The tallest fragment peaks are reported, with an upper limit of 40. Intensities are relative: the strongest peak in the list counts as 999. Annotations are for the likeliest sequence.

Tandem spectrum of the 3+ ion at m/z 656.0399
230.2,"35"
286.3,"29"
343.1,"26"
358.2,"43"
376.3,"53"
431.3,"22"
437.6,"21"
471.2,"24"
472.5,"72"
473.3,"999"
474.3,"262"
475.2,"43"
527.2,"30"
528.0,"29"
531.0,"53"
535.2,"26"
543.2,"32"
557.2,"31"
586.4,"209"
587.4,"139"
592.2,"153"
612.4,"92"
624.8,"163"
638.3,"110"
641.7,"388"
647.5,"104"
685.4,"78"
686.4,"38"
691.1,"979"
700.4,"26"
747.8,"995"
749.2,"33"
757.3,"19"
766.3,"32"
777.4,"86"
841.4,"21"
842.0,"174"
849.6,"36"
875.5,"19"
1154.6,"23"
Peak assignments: y1 +K(tmt) 376.3 | y2 +P 473.3 | y3 +I 586.4 | y4 +V 685.4 | y7++ +FEV 531.0 | b7++ 527.2 | b8++ +E 592.2 | b9++ +V 641.7 | b10++ +V 691.1 | b11++ +I 747.8 | y2 13C 474.3 | y4 13C 686.4
Candidate: (tmt)-QYEAQGFEVVIPK(tmt)
Conf.: 99%
Next best: nothing close
Calculated mass: 1965.0977 Da
Error: +0.1 ppm
Intensity explained: 74%
Bonds covered: 7 of 12
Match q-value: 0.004
From protein: Thiosulfate-binding protein (cysP, P16700)
Taxon: Escherichia coli
Observed mass: 1965.098 Da
Stretches of unproven order: Q1-G6

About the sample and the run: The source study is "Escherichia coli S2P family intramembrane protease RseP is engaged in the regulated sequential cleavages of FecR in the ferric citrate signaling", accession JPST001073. Sampled organism(s): Escherichia coli. Sample conditions: strain: K-12 ΔrseA ΔrseP (KK377); material: cells; extract: membrane fraction; medium: L broth with 0.4% glucose, 1 mM IPTG, 1 mM cAMP; time: mid-log phase; method: TMT 6-plex, SPS-MS3, Orbitrap Fusion Lumos, CID ion trap MS2; tmt channels: RseP wild type and RseP(E23Q) mutant, 3 replicates each. Digested with trypsin. Fragment masses are of low resolution, good to about 0.5 m/z.